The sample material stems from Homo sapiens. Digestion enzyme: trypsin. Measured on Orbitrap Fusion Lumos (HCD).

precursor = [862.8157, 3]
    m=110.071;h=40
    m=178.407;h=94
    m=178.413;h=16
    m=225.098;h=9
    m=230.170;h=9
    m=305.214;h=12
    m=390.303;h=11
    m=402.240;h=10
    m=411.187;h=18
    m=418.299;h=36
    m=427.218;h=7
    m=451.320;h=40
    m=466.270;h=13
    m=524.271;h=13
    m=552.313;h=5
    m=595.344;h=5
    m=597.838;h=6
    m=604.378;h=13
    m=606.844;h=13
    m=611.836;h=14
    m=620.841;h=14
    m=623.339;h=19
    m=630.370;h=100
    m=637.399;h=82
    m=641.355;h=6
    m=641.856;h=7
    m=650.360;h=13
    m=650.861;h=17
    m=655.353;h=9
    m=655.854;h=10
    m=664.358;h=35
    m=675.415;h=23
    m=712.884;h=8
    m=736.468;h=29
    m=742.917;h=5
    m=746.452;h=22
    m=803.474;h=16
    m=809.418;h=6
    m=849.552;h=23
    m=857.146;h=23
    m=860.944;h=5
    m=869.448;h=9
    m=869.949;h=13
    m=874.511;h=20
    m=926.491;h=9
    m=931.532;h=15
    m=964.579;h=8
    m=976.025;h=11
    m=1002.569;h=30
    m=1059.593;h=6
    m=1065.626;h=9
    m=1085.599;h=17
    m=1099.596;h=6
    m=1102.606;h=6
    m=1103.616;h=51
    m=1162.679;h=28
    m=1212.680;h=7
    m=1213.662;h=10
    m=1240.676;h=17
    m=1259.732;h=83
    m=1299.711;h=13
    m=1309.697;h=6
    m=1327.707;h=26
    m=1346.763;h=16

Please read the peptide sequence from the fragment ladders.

Precursor m/z 862.8157, charge 3+, neutral mass 2585.425 Da.

The y ladder begins at 19.018 (water plus a proton) and is read from the C-terminus:
y1 451.320: +432.302 = K(+304.21)
y2 637.399: +186.079 = W
y3 736.468: +99.069 = V
y4 849.552: +113.084 = L/I
y5 964.579: +115.027 = D
y6 1065.626: +101.047 = T
y7 1162.679: +97.053 = P
y8 1259.732: +97.053 = P
y9 1346.763: +87.031 = S
What is left from the last y ion to MH+: 1239.67 = a stretch of undetermined residues

We read the b series from the N-terminus, starting from a proton (1.007):
b1 418.299: +417.292 = L/I with the terminal +304.21
b2 604.378: +186.079 = W
b3 675.415: +71.037 = A
b4 746.452: +71.037 = A
b5 803.474: +57.022 = G
b6 874.511: +71.037 = A
b7 931.532: +57.021 = G
b8 1002.569: +71.037 = A
b9 1103.616: +101.047 = T
b10 1240.676: +137.060 = H
b11 1327.707: +87.031 = S

The peptide matched here is (tmtpro)-IWAAGAGATHSPPTDLVWK(tmtpro); its mass is calculated as 2585.425 Da. The masses do not tell L from I, so that choice is not read from the ladders.

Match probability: 99%
Assigned peaks: 110.071 -> Imm-H | 225.098 -> int. HS | 305.214 -> whole tag | 390.303 -> a1 | 411.187 -> int. PPTD | 418.299 -> b1 | 427.218 -> int. PTDL | 451.320 -> y1 | 524.271 -> int. PPTDL | 604.378 -> b2 | 611.836 -> b10-H2O 2+ | 620.841 -> b10 2+ | 623.339 -> int. PPTDLV | 630.370 -> y8 2+ | 637.399 -> y2 | 655.353 -> b11-H2O 2+ | 655.854 -> b11-H2O 2+ iso1 | 664.358 -> b11 2+ | 675.415 -> b3 | 712.884 -> b12 2+ | 736.468 -> y3 | 746.452 -> b4 | 803.474 -> b5 | 849.552 -> y4 | 857.146 -> precursor-NH3 3+ | 869.448 -> b15 2+ | 869.949 -> b15 2+ iso1 | 874.511 -> b6 | 931.532 -> b7 | 964.579 -> y5 | 1002.569 -> b8 | 1065.626 -> y6 | 1085.599 -> b9-H2O | 1103.616 -> b9 | 1162.679 -> y7 | 1212.680 -> a10 | 1240.676 -> b10 | 1259.732 -> y8 | 1299.711 -> a11 | 1309.697 -> b11-H2O | 1327.707 -> b11 | 1346.763 -> y9